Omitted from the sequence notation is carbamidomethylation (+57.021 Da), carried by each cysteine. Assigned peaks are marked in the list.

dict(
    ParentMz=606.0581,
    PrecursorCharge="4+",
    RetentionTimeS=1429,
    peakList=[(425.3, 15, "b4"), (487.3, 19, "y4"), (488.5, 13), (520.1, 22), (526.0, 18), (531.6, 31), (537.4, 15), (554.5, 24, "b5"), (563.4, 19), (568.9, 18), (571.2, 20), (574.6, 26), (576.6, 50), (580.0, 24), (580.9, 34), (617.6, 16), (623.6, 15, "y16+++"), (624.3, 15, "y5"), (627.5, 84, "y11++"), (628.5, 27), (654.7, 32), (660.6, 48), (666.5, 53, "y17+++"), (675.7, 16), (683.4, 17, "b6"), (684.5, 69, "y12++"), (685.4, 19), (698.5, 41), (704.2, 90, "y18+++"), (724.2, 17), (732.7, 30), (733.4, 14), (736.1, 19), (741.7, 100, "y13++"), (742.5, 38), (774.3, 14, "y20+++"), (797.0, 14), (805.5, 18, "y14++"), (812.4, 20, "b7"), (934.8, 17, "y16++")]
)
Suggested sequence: TPIIEEEQNNSANTQKHPSRK
Estimated probability: 99%
Next best: none in contention
Molecular formula: C100H165N33O37
Bond coverage: 11 of 20
Neutral mass: 2420.203 Da

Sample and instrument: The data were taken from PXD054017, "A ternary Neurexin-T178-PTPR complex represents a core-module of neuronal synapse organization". The study's record names Mus musculus and Rattus norvegicus. The sample: material: brain membrane fraction; genotype: NRX3 knockout; treatment: affinity purification with anti-NRX3; method: Orbitrap Elite, CID top10. The enzyme used for digestion was trypsin. Fragmented using CID. Fragments were measured at unit resolution, so match them within 0.5 m/z.